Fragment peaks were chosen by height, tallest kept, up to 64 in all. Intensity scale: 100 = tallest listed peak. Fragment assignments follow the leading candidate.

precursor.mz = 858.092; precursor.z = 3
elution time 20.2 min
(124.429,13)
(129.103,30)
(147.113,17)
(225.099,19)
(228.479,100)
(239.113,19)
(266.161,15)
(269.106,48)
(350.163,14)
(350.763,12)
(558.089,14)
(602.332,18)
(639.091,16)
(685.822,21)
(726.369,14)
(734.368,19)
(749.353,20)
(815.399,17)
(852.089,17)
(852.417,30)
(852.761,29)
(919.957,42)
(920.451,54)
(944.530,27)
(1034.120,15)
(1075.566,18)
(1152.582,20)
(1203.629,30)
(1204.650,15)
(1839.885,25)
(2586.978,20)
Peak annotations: y1 (147.113) | y6 (602.332) | y9 (944.530) | y10 (1075.566) | y11 (1203.629) | y17^2 (919.957) | y21^2 (1152.582) | b2 (269.106) | b6 (734.368) | b13^2 (749.353) | y1-H2O (129.103) | y13-NH3^2 (726.369) | b3-H2O (350.163) | precursor-H2O^3 (852.089) | precursor-NH3^3 (852.417) | internal-TH (239.113) | internal-HK (266.161) | y17^2 iso1 (920.451)
Peptide call: HMVTHKPGTDQHQMLTQGAGNRK
Estimated probability: 0.90
Modified residues: none; Molecular formula: C106H174N38O33S2; Matched intensity: 59%; Cleavages seen: 7 of 22; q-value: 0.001; Source protein: Zinc finger E-box-binding homeobox 2 (ZEB2, O60315); Stretches of unproven order: H1-M2, V3-K6, P7-H12, L15-Q17, G18-R22

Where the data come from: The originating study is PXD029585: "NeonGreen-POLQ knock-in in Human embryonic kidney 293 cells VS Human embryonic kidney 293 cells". Sample: Homo sapiens. Experimental condition: strain: HEK-293T; material: nuclear extract; extract: mNeonGreen-Trap immunoprecipitation. Protein digestion was performed with trypsin. Fragment spectra were generated by HCD and measured on Orbitrap Exploris 480.